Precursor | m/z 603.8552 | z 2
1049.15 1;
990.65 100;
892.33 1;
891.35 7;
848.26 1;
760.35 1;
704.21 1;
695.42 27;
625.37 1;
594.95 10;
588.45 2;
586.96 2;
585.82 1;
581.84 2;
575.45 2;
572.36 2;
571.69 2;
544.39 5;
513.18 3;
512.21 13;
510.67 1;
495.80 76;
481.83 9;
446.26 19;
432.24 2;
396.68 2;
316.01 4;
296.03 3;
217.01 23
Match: [+229.1629]-HGGTIPVVPT - very high, 99%
Elemental formula: C52[13C]4H92N13[15N]O15 | Calculated mass: 1205.6971 Da | Source protein: Glutamate dehydrogenase 1, mitochondrial (Glud1, P26443) | Position in protein: 481-490 | Organism: Mus musculus | Precursor neutral mass: 1205.696 Da | Order not shown by the fragments: H1-I5, P6-V7
Fragment matches: 217.01 y2; 316.01 y3; 512.21 y5; 695.42 b5; 891.35 b7; 446.26 b7++; 990.65 b8; 495.80 b8++; 544.39 b9++; 594.95 precursor-H2O++; 513.18 y5 isotope; 892.33 b7 isotope

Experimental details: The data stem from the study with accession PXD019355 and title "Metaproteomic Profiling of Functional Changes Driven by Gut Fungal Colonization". Material from Mus musculus was analysed. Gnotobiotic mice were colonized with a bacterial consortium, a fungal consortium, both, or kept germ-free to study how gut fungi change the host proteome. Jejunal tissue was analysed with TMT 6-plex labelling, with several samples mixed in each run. The sample: material: jejunal tissue. Digestion protease: trypsin. These are CID spectra acquired on Orbitrap Fusion Lumos. MS2 resolution: low (0.5 m/z tolerance).